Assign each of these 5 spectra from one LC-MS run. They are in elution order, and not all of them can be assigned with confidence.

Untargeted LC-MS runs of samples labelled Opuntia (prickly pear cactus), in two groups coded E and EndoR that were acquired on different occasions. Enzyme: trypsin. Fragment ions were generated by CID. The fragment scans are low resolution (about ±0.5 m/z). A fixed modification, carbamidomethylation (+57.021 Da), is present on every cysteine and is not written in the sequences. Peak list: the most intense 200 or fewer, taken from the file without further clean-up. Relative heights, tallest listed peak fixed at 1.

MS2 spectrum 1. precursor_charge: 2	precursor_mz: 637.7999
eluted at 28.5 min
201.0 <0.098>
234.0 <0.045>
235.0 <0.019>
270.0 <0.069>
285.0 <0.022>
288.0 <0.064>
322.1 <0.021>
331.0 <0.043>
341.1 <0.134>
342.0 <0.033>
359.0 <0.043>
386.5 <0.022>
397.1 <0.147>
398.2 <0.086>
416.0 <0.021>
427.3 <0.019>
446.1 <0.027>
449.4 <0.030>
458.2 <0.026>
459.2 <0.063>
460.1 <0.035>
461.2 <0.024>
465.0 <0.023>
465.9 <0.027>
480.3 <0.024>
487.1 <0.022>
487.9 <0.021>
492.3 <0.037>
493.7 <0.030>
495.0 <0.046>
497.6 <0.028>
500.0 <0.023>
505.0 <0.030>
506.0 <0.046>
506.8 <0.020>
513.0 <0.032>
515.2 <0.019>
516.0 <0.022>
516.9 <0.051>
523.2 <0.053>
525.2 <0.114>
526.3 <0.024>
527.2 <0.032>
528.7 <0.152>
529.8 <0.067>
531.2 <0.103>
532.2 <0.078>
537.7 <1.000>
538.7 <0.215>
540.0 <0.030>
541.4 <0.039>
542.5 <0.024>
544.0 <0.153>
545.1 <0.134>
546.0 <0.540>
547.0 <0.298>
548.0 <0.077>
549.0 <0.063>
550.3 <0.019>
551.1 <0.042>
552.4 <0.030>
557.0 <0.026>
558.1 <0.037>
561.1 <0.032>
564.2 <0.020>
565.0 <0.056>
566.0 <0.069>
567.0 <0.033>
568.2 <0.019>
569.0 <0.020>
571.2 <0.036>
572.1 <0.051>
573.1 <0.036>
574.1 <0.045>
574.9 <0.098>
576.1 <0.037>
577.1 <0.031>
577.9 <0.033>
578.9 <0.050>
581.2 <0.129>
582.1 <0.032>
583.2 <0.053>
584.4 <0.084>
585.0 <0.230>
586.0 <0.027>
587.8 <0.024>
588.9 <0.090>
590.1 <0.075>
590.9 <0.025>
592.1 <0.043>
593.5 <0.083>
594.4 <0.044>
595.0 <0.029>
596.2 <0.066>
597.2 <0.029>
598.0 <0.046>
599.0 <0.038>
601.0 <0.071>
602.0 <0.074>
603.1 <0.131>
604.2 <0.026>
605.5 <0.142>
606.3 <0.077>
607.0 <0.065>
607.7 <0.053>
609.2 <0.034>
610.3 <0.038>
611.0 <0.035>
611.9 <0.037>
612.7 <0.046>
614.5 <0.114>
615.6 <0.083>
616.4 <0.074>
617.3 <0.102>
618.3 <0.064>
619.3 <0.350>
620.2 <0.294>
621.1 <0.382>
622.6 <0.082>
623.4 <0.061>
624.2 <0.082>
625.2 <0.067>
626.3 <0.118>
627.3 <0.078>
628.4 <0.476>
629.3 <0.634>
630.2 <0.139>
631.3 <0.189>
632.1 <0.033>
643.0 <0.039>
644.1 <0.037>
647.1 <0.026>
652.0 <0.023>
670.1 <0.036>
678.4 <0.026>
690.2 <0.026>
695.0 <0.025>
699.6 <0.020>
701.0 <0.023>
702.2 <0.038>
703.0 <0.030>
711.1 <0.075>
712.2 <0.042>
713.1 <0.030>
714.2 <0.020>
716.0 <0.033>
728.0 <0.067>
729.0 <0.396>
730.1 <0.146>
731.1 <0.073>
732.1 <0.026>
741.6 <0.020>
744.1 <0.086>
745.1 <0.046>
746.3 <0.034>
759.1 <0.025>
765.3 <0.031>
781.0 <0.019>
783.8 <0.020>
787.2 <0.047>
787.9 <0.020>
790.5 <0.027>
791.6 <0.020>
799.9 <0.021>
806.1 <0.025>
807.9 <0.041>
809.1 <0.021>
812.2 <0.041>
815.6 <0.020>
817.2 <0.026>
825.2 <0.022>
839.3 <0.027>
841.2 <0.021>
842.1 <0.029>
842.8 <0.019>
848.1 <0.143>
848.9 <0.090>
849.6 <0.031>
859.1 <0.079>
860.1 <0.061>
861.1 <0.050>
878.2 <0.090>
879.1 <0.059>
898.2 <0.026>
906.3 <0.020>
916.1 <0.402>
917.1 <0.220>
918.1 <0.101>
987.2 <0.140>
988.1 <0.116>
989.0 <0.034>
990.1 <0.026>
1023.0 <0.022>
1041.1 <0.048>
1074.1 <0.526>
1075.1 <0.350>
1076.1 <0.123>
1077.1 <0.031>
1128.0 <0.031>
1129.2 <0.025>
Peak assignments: 397.1: y3 +YSK | 544.0: y4 +M(ox) | 643.0: y5 +V | 744.1: y6 +T | 916.1: y8 +GD | 987.2: y9 +A | 1074.1: y10 +S | 537.7: y10^2 | 201.0: b2 +SI | 359.0: b4 +SA | 416.0: b5 +G | 531.2: b6 +D | 878.2: b9 +TVM(ox) | 341.1: b4-H2O | 628.4: p-H2O^2 | 745.1: y6 isotope | 879.1: b9 isotope | 917.1: y8 isotope | 1075.1: y10 isotope
Candidates:
1) SISAGDTVM(ox)YSK (confidence 0.99)

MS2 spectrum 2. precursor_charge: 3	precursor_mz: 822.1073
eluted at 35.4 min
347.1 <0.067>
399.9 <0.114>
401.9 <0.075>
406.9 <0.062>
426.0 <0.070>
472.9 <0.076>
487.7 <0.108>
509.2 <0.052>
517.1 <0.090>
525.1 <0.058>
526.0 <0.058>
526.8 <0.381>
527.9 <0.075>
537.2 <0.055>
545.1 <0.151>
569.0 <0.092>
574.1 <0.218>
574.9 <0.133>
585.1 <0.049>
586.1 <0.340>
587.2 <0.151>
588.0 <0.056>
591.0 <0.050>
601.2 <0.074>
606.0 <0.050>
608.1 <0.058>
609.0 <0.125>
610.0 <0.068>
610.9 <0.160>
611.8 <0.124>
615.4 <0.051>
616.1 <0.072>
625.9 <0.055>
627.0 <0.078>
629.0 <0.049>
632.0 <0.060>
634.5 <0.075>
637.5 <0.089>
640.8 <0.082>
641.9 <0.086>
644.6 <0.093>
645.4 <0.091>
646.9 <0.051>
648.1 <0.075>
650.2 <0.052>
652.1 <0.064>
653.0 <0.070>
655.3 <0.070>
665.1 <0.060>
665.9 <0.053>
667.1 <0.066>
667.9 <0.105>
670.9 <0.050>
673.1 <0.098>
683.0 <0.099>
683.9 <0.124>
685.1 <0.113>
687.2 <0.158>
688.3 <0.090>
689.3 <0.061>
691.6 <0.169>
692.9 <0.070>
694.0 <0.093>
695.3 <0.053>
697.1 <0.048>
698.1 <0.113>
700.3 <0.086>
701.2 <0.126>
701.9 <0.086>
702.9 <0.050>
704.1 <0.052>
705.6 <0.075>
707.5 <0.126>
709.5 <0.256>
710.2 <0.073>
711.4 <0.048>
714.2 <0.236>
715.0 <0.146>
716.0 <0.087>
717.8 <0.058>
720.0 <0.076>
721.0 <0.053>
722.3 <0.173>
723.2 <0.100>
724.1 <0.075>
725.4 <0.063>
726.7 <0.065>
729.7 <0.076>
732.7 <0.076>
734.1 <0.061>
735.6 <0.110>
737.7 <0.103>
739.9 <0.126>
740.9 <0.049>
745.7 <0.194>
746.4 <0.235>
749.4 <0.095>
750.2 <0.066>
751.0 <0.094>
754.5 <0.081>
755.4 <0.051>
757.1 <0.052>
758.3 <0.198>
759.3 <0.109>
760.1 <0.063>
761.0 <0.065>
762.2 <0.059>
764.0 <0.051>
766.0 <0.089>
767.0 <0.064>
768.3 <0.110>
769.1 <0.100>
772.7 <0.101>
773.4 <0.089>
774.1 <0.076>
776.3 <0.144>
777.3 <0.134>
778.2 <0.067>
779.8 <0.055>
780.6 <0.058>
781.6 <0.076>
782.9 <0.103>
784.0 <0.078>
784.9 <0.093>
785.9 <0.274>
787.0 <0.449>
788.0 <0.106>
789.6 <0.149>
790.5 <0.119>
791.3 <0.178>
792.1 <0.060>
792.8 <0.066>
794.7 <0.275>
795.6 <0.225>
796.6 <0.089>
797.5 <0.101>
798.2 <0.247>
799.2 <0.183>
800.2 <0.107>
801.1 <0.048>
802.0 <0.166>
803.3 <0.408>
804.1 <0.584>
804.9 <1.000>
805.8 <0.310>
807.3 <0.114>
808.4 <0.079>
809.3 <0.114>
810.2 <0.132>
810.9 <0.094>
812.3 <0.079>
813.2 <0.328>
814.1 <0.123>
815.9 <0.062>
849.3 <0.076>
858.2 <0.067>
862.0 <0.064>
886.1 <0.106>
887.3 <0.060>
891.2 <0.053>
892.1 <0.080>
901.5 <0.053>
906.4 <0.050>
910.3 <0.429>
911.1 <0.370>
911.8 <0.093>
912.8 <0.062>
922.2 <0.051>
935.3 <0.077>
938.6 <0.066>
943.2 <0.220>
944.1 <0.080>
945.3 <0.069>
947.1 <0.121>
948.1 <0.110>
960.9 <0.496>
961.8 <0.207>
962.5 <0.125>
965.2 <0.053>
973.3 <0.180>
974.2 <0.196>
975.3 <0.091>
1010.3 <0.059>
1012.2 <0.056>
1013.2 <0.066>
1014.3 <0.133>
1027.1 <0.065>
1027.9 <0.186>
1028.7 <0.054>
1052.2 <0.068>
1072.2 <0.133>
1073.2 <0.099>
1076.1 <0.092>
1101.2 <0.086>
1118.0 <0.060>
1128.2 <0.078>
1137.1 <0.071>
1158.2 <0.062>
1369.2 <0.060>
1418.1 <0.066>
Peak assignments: 586.1: y5 | 714.2: y6 +K | 813.2: y7 +V | 973.3: y8 +C | 1072.2: y9 +V | 691.6: y12^2 +NPV | 749.4: y13^2 +D | 910.3: y16^2 +PKP | 960.9: y17^2 +T | 745.7: b14^2 or y20^3 | 587.2: y5 isotope | 814.1: y7 isotope | 1073.2: y9 isotope
Candidates:
1) VENTVTPKPDNPVVCVKPVTNR isolated at M+1 (confidence 0.65)
2) anything else (confidence 0.35)

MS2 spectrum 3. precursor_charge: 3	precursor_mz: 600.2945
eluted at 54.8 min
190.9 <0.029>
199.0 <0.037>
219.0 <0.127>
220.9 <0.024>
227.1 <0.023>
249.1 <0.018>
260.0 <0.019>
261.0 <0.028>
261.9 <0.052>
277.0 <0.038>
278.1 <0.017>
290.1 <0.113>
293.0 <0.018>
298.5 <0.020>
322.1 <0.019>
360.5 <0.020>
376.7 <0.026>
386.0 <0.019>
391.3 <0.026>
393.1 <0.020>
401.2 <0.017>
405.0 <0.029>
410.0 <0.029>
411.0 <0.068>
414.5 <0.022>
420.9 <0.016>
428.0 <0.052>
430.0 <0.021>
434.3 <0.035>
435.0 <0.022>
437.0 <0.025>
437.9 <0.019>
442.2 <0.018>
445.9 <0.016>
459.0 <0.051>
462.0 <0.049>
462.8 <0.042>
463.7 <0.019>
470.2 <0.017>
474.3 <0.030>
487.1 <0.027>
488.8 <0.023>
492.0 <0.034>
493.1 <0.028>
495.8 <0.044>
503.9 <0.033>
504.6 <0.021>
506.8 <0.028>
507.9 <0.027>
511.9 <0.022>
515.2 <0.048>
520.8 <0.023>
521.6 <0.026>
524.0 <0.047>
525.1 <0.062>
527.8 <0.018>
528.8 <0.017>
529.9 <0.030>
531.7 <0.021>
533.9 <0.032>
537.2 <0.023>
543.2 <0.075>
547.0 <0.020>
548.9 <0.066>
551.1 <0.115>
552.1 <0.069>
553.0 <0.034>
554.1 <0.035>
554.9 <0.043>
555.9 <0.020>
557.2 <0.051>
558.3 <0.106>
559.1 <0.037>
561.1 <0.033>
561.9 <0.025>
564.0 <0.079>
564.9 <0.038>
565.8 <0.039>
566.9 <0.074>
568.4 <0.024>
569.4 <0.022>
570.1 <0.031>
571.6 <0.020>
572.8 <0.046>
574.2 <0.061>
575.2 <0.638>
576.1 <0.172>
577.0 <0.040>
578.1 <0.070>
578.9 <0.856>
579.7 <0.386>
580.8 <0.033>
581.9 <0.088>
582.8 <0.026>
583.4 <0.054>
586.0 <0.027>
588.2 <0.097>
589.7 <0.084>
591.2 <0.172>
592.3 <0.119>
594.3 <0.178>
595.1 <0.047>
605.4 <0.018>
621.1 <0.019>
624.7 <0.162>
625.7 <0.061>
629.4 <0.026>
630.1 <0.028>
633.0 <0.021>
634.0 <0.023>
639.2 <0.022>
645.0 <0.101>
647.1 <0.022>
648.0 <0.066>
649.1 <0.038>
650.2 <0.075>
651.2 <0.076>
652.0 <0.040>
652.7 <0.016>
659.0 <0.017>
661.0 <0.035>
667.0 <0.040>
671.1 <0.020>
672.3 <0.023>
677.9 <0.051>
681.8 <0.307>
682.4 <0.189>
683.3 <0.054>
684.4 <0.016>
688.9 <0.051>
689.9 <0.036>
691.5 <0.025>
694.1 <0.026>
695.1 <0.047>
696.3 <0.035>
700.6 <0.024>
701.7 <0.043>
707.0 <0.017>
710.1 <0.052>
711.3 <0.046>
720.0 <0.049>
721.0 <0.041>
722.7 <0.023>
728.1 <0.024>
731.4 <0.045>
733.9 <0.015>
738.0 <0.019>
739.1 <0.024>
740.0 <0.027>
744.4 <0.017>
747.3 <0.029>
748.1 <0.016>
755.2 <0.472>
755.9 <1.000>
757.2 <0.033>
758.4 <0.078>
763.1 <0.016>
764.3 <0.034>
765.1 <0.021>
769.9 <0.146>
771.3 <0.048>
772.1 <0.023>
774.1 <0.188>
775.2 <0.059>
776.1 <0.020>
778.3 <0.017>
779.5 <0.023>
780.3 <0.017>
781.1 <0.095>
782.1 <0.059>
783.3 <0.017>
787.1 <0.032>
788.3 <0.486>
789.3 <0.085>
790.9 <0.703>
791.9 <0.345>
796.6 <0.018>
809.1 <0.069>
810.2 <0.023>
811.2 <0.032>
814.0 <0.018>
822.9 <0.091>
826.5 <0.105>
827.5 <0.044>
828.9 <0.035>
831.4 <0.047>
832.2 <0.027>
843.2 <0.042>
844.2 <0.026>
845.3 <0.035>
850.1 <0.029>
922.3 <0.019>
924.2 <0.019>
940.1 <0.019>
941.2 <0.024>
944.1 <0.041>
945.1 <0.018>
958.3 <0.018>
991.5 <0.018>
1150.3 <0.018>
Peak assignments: 575.2: y9^2 | 624.7: y10^2 +V | 681.8: y11^2 +N | 755.2: y12^2 +F | 790.9: y13^2 +A | 826.5: y14^2 +A | 219.0: b2 +M(ox)A | 290.1: b3 +A | 551.1: b5 +FN | 650.2: b6 +V | 747.3: b7 +P | 594.3: p-H2O^3
Candidates:
1) M(ox)AAFNVPEDIVHHFR (confidence 0.99)

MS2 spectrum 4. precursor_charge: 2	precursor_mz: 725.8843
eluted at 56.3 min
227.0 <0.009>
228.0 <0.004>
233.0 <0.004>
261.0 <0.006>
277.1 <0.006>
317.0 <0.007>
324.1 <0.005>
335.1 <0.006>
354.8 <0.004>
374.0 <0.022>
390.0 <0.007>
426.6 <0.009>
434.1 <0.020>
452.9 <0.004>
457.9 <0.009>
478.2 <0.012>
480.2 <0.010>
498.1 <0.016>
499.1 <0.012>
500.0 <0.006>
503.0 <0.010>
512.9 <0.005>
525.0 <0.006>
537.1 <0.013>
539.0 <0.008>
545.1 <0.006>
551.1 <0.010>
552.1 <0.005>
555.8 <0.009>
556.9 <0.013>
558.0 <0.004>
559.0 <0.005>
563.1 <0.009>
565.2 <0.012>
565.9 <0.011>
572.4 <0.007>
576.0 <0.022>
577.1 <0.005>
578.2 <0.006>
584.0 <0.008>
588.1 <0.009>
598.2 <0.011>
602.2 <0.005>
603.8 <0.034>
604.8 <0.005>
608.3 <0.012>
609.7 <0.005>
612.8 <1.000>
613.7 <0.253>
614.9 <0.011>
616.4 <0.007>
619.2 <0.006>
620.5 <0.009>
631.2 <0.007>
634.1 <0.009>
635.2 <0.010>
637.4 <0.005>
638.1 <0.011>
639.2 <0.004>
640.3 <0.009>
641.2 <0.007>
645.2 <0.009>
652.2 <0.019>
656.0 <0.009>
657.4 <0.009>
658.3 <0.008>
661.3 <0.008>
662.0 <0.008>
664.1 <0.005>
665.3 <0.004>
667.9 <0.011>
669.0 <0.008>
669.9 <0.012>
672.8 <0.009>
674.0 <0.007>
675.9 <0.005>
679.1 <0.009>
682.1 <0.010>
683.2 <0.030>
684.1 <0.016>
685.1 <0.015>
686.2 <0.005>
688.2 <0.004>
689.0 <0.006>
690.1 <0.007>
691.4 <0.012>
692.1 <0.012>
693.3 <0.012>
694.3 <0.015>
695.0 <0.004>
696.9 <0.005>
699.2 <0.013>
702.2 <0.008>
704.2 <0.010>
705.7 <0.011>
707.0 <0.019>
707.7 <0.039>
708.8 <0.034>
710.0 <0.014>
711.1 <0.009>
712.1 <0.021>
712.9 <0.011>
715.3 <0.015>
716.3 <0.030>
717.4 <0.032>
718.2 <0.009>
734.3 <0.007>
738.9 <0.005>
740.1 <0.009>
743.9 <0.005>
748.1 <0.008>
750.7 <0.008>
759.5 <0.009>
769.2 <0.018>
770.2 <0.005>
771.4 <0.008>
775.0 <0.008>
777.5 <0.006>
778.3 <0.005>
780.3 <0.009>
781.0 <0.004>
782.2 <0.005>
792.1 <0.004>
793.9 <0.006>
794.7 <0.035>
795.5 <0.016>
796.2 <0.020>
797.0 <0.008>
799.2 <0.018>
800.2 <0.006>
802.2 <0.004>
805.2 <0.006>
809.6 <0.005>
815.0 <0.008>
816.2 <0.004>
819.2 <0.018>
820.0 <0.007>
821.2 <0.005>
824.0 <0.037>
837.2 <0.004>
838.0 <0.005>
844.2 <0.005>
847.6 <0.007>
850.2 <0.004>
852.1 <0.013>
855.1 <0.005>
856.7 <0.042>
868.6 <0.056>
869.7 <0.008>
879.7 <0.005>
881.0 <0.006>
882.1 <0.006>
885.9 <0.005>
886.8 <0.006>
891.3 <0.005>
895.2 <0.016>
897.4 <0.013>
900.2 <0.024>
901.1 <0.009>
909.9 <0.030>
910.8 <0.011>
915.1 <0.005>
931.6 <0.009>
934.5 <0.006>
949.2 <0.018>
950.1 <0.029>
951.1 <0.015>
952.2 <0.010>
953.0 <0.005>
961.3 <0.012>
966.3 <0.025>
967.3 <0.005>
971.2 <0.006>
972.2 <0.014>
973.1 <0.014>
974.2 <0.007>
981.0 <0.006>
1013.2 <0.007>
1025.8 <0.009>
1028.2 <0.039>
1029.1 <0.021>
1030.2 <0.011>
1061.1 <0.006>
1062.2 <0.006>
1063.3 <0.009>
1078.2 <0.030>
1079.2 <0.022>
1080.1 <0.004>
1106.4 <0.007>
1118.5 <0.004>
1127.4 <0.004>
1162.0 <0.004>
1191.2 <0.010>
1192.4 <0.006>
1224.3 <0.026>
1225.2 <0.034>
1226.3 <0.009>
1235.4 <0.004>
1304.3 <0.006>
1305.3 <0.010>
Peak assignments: 712.1: y6 | 900.2: y8 +TS | 1028.2: y10 +GA | 1224.3: y12 +PV | 612.8: y12^2 | 603.8: y12-H2O^2 | 712.9: y6 isotope | 901.1: y8 isotope | 1029.1: y10 isotope
Candidates:
1) ILPVGATSFSEAMK (confidence 0.99)

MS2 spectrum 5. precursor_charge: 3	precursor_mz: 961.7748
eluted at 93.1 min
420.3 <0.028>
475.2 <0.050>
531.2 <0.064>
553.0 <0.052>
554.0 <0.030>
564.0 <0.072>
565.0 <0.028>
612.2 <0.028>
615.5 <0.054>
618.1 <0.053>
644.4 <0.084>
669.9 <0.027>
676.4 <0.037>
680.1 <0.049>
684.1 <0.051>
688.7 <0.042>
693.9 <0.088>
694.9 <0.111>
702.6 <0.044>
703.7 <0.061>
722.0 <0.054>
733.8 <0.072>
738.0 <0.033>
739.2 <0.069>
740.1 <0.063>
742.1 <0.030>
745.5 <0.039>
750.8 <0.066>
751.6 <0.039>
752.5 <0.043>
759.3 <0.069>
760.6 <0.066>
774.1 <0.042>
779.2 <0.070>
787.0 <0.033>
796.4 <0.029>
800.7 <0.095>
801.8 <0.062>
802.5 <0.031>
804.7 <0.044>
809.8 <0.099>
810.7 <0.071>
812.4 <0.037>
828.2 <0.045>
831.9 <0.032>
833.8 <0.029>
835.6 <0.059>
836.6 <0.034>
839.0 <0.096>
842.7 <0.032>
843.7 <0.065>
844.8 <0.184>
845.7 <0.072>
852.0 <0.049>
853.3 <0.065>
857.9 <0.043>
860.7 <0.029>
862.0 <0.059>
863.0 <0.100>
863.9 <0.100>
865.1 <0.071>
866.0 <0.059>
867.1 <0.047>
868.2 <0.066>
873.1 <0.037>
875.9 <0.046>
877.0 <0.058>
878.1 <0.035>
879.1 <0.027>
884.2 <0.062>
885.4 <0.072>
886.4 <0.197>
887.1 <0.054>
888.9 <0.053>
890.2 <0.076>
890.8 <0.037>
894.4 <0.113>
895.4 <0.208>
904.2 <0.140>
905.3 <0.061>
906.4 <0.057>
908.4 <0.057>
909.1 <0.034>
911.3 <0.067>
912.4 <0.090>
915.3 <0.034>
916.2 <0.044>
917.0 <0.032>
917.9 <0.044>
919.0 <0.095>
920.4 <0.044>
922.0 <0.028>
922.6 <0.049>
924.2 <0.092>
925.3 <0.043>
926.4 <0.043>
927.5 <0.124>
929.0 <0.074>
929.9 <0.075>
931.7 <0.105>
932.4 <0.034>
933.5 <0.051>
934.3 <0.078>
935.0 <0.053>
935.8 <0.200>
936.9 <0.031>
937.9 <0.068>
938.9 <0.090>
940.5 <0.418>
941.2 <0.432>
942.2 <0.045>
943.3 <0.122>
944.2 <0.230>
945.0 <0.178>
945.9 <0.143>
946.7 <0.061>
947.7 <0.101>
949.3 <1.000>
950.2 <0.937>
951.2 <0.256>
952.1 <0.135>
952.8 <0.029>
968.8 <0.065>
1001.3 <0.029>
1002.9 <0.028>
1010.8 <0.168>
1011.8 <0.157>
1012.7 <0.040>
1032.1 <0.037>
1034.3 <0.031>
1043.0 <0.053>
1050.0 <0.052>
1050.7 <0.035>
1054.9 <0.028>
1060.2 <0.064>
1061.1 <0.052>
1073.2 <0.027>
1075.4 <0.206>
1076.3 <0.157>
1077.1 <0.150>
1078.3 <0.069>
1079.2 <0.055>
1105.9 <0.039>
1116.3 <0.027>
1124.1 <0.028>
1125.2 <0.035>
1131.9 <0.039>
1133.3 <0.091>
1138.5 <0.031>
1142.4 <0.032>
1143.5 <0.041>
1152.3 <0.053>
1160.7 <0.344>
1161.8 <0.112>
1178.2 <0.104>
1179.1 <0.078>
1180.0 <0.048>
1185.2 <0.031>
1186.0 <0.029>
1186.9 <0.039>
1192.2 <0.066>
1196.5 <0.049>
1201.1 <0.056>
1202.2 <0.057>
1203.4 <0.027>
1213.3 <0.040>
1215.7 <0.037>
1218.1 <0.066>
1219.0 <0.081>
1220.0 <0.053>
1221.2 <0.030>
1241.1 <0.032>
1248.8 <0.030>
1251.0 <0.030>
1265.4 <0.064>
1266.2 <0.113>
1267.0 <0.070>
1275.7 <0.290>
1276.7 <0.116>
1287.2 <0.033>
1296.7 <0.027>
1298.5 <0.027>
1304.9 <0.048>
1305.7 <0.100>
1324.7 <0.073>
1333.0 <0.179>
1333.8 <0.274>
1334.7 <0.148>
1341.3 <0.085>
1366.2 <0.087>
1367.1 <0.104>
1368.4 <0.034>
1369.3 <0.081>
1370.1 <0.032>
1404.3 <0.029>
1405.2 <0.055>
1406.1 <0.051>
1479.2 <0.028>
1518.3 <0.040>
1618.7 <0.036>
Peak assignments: -
Candidates: none found